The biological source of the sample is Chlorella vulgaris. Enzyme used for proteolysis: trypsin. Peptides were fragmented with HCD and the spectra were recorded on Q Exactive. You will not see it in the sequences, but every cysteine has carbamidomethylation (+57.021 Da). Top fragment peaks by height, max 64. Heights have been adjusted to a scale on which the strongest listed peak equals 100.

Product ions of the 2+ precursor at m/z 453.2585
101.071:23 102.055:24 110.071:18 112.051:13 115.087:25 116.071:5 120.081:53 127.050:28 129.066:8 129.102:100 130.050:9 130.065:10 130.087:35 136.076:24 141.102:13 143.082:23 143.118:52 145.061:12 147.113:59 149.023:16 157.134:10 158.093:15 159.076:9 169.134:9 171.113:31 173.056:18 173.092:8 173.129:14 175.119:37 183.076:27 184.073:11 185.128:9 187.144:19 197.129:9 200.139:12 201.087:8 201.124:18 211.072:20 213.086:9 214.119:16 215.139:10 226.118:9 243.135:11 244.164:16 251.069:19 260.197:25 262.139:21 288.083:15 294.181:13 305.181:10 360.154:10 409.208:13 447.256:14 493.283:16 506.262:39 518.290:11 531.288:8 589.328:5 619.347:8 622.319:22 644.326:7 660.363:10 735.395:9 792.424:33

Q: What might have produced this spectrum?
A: LGIEAQFK
Probability correct: 0.99

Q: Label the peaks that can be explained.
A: y1-H2O = 129.102, y1 = 147.113, imm F = 120.081, a2 = 143.118, y1-NH3 = 130.087, y7 = 792.424, b2 = 171.113, imm E = 102.055, imm Q = 101.071, y5 = 622.319, y4 = 493.283, y2 = 294.181, y6 = 735.395

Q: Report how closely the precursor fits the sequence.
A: The deviation from the calculated m/z of 453.2582 is +0.7 ppm.

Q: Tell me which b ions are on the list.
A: b2.